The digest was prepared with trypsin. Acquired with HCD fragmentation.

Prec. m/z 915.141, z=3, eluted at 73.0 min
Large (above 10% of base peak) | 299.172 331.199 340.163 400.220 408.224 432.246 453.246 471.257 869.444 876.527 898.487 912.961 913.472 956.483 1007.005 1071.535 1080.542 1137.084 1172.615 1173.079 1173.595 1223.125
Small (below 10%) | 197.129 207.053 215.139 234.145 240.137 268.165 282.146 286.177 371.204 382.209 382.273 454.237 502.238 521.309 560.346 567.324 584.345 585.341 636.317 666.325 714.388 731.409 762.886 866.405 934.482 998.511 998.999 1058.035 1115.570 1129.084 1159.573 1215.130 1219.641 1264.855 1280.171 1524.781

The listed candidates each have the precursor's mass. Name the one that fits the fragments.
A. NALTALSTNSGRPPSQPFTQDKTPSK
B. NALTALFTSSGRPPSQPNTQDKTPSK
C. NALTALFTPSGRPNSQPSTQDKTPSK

B, i.e. NALTALFTSSGRPPSQPNTQDKTPSK. Compare the matched b and y ions: 12 for A, 21 for B and 15 for C.

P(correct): 0.99
Peak assignments: 234.145 y2; 331.199 y3; 432.246 y4; 560.346 y5; 1115.570 y10; 1524.781 y14; 762.886 y14^2; 869.444 y16^2; 912.961 y17^2; 956.483 y18^2; 1007.005 y19^2; 1080.542 y20^2; 1137.084 y21^2; 1172.615 y22^2; 1223.125 y23^2; 299.172 b3; 400.220 b4; 471.257 b5; 584.345 b6; 731.409 b7; 1219.641 b12; 1071.535 y20-18^2; 282.146 b3-17; 382.209 b4-18; 453.246 b5-18; 454.237 b5-17; 714.388 b7-17; 197.129 int LT-18; 215.139 int LT; 268.165 int ALT-18; 286.177 int ALT; 340.163 int QPN